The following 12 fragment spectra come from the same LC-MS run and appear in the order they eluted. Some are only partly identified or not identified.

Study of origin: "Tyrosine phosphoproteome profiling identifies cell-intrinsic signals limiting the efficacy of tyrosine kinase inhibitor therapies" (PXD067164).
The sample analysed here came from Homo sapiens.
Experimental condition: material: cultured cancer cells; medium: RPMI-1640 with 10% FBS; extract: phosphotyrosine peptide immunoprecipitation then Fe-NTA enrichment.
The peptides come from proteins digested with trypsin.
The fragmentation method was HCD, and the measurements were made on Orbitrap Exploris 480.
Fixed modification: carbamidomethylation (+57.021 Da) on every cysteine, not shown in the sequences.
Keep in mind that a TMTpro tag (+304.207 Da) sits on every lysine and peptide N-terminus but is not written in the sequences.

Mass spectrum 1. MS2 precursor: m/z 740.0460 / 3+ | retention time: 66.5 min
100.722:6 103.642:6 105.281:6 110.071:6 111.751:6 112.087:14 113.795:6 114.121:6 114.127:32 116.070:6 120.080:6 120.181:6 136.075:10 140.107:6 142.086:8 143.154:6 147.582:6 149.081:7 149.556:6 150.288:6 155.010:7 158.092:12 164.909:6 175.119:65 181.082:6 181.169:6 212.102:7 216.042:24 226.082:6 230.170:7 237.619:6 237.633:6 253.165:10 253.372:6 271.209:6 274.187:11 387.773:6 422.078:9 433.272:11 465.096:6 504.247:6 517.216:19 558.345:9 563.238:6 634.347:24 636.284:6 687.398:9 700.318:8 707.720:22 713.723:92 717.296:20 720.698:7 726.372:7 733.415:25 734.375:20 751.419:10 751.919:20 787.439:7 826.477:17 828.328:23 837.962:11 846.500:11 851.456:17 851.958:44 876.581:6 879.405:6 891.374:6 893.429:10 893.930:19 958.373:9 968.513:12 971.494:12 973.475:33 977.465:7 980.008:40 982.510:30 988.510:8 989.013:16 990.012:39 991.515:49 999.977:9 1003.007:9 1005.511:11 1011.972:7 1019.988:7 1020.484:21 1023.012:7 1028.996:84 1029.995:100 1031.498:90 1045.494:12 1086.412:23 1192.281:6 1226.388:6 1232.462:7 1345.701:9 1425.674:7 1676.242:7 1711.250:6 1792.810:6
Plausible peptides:
1. QGSGVILRQEEAEY(+79.97)VR [99%]
Marked peaks: 175.119 y1+ | 274.187 y2+ | 517.216 y3+ | 717.296 y5+ | 893.429 y15++ | 433.272 b1+ | 634.347 b4+ | 733.415 b5+ | 846.500 b6+ | 558.345 b8++ | 751.419 b11++ | 851.456 b13++ | 158.092 y1-NH3+ | 828.328 y6-H2O+ | 1086.412 y8-NH3+ | 734.375 precursor-NH3+++ | 112.087 imm. R-NH3 | 136.075 imm. Y | 216.042 imm. Y(ph) | 893.930 y15++ M+1

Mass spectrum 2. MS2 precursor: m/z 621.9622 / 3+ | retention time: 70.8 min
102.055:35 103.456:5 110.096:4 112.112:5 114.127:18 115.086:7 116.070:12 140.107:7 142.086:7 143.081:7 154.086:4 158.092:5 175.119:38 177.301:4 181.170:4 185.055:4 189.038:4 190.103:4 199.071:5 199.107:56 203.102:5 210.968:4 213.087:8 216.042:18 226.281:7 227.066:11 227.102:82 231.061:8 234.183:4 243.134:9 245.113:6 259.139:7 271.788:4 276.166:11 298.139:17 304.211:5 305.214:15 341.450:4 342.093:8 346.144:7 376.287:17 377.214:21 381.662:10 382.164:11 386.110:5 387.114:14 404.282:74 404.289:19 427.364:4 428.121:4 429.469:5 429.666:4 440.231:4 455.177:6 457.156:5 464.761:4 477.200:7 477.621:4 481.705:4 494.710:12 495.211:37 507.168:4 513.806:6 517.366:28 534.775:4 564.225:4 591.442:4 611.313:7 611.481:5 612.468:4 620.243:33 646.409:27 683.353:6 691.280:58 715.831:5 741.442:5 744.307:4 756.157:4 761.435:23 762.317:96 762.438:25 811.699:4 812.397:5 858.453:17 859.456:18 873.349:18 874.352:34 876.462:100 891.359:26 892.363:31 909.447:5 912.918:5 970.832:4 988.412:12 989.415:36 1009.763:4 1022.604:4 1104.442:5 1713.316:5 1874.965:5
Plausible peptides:
1. VLEDDPEAAY(+79.97)TTR [99%]
Marked peaks: 175.119 y1+ | 276.166 y2+ | 377.214 y3+ | 620.243 y4+ | 691.280 y5+ | 346.144 y5++ | 762.317 y6+ | 381.662 y6++ | 891.359 y7+ | 988.412 y8+ | 494.710 y8++ | 404.282 b1+ | 517.366 b2+ | 646.409 b3+ | 761.435 b4+ | 876.462 b5+ | 158.092 y1-NH3+ | 259.139 y2-NH3+ | 744.307 y6-H2O+ | 873.349 y7-H2O+ | 858.453 b5-H2O+ | 376.287 a1+ | 115.086 int. AA-CO | 143.081 int. AA | 199.107 int. PE-CO | 203.102 int. TT | 213.087 int. DP | 227.102 int. PE | 231.061 int. DD | 243.134 int. LE | 298.139 int. PEA | 386.110 int. AAY(+79.97) | 457.156 int. EDDP | 102.055 imm. E | 216.042 imm. Y(ph) | 305.214 whole tag | 859.456 b5-H2O+ M+1

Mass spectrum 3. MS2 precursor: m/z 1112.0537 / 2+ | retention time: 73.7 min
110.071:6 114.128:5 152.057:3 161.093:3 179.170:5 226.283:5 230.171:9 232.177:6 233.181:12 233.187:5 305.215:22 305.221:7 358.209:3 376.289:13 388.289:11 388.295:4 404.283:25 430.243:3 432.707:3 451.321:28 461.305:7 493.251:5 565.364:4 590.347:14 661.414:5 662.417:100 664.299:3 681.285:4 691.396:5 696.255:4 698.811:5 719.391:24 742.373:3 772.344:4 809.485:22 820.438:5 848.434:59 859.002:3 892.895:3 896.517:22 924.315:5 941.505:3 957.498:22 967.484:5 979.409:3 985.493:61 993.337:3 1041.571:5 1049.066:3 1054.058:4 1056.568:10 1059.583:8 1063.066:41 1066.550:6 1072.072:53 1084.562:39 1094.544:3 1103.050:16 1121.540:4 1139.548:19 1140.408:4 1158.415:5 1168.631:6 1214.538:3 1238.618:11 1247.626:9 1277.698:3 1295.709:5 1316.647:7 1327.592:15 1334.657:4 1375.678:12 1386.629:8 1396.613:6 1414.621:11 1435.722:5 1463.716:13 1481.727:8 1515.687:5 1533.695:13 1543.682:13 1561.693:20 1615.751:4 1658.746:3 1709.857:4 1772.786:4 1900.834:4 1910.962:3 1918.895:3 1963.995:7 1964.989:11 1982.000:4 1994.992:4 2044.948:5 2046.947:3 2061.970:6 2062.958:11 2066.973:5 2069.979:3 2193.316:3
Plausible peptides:
1. VGEEEHVY(+79.97)SFPNK [99%]
Marked peaks: 451.321 y1+ | 565.364 y2+ | 662.417 y3+ | 809.485 y4+ | 896.517 y5+ | 1139.548 y6+ | 1238.618 y7+ | 1375.678 y8+ | 404.283 b1+ | 461.305 b2+ | 590.347 b3+ | 719.391 b4+ | 848.434 b5+ | 985.493 b6+ | 493.251 b6++ | 1084.562 b7+ | 1327.592 b8+ | 664.299 b8++ | 1414.621 b9+ | 1561.693 b10+ | 1658.746 b11+ | 1772.786 b12+ | 1121.540 y6-H2O+ | 1615.751 y10-H2O+ | 967.484 b6-H2O+ | 1066.550 b7-H2O+ | 1396.613 b9-H2O+ | 698.811 b9-H2O++ | 1543.682 b10-H2O+ | 772.344 b10-H2O++ | 376.289 a1+ | 691.396 a4+ | 820.438 a5+ | 957.498 a6+ | 1056.568 a7+ | 1386.629 a9+ | 1533.695 a10+ | 1063.066 precursor-H3PO4++ | 1103.050 precursor-H2O++ | 110.071 imm. H | 305.215 whole tag

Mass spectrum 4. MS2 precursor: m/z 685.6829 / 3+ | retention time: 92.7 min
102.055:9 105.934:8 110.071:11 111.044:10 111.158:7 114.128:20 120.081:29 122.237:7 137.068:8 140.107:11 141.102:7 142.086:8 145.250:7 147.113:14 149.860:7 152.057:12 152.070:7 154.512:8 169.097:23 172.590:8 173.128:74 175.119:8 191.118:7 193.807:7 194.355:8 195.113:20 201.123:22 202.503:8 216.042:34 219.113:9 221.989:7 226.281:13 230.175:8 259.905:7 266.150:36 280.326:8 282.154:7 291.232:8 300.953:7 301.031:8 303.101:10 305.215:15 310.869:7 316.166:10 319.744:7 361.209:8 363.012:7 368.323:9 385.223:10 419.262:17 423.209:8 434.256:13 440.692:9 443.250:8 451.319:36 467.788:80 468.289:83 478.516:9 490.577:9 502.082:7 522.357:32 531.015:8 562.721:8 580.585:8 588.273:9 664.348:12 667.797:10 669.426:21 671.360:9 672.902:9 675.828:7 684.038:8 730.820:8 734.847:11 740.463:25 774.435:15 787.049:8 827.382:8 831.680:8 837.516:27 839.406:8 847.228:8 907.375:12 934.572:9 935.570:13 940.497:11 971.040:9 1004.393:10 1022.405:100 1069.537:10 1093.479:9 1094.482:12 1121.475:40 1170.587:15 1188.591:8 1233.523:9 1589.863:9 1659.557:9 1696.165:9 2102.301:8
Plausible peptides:
1. EETY(+79.97)DVPPAFAK [99%]
Marked peaks: 451.319 y1+ | 522.357 y2+ | 669.426 y3+ | 740.463 y4+ | 837.516 y5+ | 419.262 y5++ | 934.572 y6+ | 467.788 y6++ | 434.256 b1+ | 664.348 b3+ | 907.375 b4+ | 1022.405 b5+ | 1121.475 b6+ | 1004.393 b5-H2O+ | 1093.479 a6+ | 266.150 int. PPA | 316.166 int. PAF | 102.055 imm. E | 120.081 imm. F | 216.042 imm. Y(ph) | 305.215 whole tag | 468.289 y6++ M+1 | 1094.482 a6+ M+1

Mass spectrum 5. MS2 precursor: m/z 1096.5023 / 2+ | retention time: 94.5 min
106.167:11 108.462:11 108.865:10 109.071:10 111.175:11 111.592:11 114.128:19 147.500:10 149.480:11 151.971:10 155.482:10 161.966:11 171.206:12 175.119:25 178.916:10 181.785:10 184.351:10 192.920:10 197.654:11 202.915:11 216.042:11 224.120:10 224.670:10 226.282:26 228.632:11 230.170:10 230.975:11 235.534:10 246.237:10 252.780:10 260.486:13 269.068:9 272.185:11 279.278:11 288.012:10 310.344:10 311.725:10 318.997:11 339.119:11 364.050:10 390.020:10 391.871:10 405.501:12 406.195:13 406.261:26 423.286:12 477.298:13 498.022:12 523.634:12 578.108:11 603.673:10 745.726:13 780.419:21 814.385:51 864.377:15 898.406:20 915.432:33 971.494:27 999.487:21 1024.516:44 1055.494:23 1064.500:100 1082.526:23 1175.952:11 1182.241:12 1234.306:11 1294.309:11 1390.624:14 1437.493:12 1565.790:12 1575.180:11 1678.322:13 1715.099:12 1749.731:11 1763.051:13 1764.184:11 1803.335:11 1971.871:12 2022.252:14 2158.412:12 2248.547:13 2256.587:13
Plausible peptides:
1. TACTNFM(+15.99)MTPY(+79.97)VVTR [50%]
2. TACTNFMM(+15.99)TPY(+79.97)VVTR [40%]
Localization is not certain.
Marked peaks, assuming the first: 175.119 y1+ | 814.385 y6+ | 915.432 y7+ | 406.261 b1+ | 477.298 b2+ | 999.487 b6+ | 898.406 y7-NH3+ | 1390.624 y11-CH4SO+ | 1082.526 b7-CH4SO+ | 971.494 a6+ | 1064.500 precursor-CH4SO++ | 216.042 imm. Y(ph)

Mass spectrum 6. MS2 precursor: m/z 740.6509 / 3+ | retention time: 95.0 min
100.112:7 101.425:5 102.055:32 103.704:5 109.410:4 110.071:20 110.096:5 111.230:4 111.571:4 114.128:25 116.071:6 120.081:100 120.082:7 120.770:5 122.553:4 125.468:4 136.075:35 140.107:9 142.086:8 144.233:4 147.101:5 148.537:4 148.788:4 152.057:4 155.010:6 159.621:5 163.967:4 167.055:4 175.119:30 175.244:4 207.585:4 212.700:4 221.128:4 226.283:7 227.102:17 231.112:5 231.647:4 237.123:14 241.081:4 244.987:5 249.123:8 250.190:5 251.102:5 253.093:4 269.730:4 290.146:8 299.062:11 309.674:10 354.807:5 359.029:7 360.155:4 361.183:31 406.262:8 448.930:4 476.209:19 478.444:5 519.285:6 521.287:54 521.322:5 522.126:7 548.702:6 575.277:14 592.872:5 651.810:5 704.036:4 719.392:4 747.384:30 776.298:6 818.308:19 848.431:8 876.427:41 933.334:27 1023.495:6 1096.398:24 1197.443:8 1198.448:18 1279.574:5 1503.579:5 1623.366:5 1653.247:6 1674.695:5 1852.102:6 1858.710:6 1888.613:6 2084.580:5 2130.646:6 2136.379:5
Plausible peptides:
1. TDPEEFTYDY(+79.97)VDADR [99%]
Marked peaks: 175.119 y1+ | 290.146 y2+ | 361.183 y3+ | 476.209 y4+ | 575.277 y5+ | 818.308 y6+ | 933.334 y7+ | 1096.398 y8+ | 548.702 y8++ | 1197.443 y9+ | 406.262 b1+ | 521.287 b2+ | 747.384 b4+ | 876.427 b5+ | 1023.495 b6+ | 719.392 a4+ | 848.431 a5+ | 221.128 int. FT-CO | 227.102 int. PE | 231.112 int. FT-H2O | 249.123 int. FT | 522.126 int. YDY(+79.97) | 102.055 imm. E | 120.081 imm. F | 136.075 imm. Y

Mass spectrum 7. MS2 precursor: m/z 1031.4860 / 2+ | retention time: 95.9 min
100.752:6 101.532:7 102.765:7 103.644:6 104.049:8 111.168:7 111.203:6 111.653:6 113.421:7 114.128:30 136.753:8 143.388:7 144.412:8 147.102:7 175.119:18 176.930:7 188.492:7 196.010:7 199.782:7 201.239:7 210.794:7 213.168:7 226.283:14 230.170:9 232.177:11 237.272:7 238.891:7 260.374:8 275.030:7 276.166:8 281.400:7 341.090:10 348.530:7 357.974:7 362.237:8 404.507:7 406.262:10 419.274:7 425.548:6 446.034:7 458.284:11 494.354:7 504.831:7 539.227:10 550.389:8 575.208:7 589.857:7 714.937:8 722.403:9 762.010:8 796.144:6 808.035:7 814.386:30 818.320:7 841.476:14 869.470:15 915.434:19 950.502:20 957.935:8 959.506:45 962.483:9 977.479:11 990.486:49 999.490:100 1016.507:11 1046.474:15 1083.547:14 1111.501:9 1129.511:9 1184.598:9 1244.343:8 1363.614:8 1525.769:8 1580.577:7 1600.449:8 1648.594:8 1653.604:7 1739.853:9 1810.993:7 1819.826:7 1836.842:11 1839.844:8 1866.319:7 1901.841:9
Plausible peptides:
1. TAGTSFM(+15.99)MTPY(+79.97)VVTR [90%]
Marked peaks: 175.119 y1+ | 276.166 y2+ | 814.386 y6+ | 915.434 y7+ | 1046.474 y8+ | 406.262 b1+ | 722.403 b5+ | 869.470 b6+ | 1016.507 b7+ | 1129.511 y9-CH4SO+ | 1363.614 y11-CH4SO+ | 1083.547 b8-CH4SO+ | 1184.598 b9-CH4SO+ | 841.476 a6+ | 999.490 precursor-CH4SO++

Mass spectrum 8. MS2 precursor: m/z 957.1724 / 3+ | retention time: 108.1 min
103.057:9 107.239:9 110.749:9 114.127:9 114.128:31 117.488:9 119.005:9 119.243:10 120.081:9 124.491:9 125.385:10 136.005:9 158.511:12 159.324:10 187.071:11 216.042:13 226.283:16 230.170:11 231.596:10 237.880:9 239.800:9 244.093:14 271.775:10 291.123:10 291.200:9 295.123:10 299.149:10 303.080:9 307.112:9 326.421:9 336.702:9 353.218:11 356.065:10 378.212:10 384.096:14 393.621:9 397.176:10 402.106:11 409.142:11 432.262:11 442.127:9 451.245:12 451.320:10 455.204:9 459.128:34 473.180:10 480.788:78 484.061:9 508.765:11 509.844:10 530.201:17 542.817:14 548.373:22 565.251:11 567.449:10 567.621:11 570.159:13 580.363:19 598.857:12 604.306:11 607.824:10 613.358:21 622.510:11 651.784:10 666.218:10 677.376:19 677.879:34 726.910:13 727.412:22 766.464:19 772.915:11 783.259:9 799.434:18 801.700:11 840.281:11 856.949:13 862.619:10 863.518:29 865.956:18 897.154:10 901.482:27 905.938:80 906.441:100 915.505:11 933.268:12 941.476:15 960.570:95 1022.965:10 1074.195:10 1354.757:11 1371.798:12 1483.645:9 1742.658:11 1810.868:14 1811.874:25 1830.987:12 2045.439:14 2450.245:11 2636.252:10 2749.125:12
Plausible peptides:
1. GPNGRDPLLEVY(+79.97)DVPPSVEK [90%]
Marked peaks: 451.320 y1+ | 580.363 y2+ | 766.464 y4+ | 863.518 y5+ | 432.262 y5++ | 960.570 y6+ | 480.788 y6++ | 901.482 b6+ | 451.245 b6++ | 677.376 b10++ | 726.910 b11++ | 1810.868 b13+ | 905.938 b13++ | 216.042 imm. Y(ph) | 727.412 b11++ M+1 | 906.441 b13++ M+1 | 1811.874 b13+ M+1

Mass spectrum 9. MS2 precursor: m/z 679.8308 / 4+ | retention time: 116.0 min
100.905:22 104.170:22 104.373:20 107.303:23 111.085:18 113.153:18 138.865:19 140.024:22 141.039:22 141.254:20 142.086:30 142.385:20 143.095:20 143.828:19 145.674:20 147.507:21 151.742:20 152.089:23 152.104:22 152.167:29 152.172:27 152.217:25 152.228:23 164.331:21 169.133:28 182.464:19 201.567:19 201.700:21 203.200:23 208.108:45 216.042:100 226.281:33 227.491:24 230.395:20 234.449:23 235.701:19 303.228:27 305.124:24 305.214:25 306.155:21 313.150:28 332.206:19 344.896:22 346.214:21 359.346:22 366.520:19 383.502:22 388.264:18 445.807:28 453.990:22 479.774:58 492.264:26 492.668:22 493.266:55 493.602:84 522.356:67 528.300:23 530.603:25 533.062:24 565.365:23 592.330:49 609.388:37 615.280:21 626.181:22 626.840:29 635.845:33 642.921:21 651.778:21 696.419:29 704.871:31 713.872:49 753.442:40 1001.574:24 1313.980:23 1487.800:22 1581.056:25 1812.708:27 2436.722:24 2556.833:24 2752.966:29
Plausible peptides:
1. FIHQQPQSSS(+79.97)PVY(+79.97)GSSAK [75%]
2. FIHQQPQSS(+79.97)SPVY(+79.97)GSSAK [15%]
3. FIHQQPQS(+79.97)SSPVY(+79.97)GSSAK [10%]
Localization is not certain.
Marked peaks, assuming the first: 522.356 y2+ | 609.388 y3+ | 696.419 y4+ | 753.442 y5+ | 565.365 b2+ | 479.774 b5++ | 528.300 b6++ | 592.330 b7++ | 635.845 b8++ | 626.840 b8-H2O++ | 713.872 b10-H3PO4++ | 216.042 imm. Y(ph) | 305.214 whole tag

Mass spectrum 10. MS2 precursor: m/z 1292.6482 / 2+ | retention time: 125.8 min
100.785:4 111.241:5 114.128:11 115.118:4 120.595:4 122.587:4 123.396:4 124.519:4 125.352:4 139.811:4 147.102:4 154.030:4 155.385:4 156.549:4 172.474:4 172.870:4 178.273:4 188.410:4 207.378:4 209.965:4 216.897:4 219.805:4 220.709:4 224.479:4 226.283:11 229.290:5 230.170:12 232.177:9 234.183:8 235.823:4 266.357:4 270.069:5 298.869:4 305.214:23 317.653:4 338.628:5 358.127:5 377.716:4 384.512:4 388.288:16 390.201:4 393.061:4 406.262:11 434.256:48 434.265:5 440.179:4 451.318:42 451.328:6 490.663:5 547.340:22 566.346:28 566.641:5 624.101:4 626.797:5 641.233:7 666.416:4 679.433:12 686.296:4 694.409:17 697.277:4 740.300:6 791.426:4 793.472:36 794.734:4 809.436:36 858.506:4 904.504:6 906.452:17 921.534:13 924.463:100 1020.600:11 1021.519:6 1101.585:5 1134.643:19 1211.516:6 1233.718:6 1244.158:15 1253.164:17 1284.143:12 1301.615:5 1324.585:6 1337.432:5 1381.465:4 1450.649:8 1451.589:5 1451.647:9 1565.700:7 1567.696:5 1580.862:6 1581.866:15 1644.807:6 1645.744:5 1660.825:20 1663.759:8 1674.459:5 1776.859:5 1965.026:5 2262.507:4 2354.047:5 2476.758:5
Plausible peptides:
1. ELFDDPSY(+79.97)VNVQNLDK [98%]
Marked peaks: 451.318 y1+ | 566.346 y2+ | 679.433 y3+ | 793.472 y4+ | 921.534 y5+ | 1020.600 y6+ | 1134.643 y7+ | 1233.718 y8+ | 1660.825 y11+ | 434.256 b1+ | 547.340 b2+ | 694.409 b3+ | 809.436 b4+ | 924.463 b5+ | 1021.519 b6+ | 1450.649 b9+ | 1663.759 b11+ | 904.504 y5-NH3+ | 791.426 b4-H2O+ | 906.452 b5-H2O+ | 1645.744 b11-H2O+ | 406.262 a1+ | 666.416 a3+ | 1284.143 precursor-NH3++ | 641.233 int. PSY(+79.97)VN | 740.300 int. PSY(+79.97)VNV | 305.214 whole tag | 1451.647 b9+ M+1

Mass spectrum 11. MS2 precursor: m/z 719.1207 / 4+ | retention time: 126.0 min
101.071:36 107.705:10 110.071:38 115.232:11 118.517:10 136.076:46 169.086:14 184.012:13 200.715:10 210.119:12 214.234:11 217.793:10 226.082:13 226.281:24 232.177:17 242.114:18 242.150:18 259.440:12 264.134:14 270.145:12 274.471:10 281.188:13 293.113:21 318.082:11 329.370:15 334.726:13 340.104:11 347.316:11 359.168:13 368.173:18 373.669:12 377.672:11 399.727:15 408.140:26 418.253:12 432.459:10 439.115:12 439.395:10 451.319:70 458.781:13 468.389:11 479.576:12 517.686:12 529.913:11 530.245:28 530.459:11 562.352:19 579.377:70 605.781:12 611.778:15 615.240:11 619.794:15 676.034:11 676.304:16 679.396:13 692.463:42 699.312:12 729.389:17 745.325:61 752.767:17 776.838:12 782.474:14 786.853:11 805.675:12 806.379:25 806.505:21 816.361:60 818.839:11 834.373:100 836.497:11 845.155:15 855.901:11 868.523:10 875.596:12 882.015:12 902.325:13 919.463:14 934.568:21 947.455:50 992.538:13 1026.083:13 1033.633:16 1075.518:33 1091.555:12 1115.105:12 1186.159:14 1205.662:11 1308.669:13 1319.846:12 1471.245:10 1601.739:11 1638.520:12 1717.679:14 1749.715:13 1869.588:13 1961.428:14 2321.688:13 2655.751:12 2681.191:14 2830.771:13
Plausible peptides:
1. Y(+79.97)AGSALQYEDVSTAVQNLQK [99%]
Marked peaks: 451.319 y1+ | 579.377 y2+ | 692.463 y3+ | 806.505 y4+ | 934.568 y5+ | 1033.633 y6+ | 676.304 b3+ | 834.373 b5+ | 947.455 b6+ | 1075.518 b7+ | 562.352 y2-NH3+ | 745.325 b4-H2O+ | 816.361 b5-H2O+ | 806.379 a5+ | 919.463 a6+ | 408.140 int. YED | 101.071 imm. Q | 136.076 imm. Y

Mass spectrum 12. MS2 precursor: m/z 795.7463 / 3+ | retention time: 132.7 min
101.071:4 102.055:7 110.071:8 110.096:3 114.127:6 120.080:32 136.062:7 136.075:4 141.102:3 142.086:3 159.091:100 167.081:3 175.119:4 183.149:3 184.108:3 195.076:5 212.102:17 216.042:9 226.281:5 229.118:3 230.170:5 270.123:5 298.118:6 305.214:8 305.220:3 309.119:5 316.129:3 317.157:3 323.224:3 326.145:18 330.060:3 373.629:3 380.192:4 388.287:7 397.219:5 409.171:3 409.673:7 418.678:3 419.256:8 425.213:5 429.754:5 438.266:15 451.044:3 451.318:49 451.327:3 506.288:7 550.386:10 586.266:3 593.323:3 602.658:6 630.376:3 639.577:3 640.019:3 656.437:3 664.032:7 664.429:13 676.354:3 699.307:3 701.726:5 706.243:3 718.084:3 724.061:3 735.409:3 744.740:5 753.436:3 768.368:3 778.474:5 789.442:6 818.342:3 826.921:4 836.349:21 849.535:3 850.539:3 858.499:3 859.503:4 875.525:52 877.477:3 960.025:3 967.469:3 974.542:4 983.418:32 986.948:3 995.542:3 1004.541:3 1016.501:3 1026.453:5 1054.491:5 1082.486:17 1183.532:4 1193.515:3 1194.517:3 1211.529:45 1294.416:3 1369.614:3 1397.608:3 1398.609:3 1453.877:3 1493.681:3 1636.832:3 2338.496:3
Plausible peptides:
1. NSSY(+79.97)FVEWIPNNVK [99%]
Marked peaks: 451.318 y1+ | 550.386 y2+ | 664.429 y3+ | 778.474 y4+ | 875.525 y5+ | 438.266 y5++ | 419.256 b1+ | 506.288 b2+ | 593.323 b3+ | 836.349 b4+ | 983.418 b5+ | 1082.486 b6+ | 1211.529 b7+ | 1397.608 b8+ | 858.499 y5-NH3+ | 429.754 y5-NH3++ | 818.342 b4-H2O+ | 1193.515 b7-H2O+ | 1054.491 a6+ | 1183.532 a7+ | 1369.614 a8+ | 184.108 int. PN-CO | 212.102 int. PN | 229.118 int. VE | 298.118 int. EW-H2O | 316.129 int. EW | 326.145 int. PNN | 425.213 int. PNNV | 102.055 imm. E | 120.080 imm. F | 136.075 imm. Y | 159.091 imm. W | 216.042 imm. Y(ph) | 305.214 whole tag | 1194.517 b7-H2O+ M+1 | 1398.609 b8+ M+1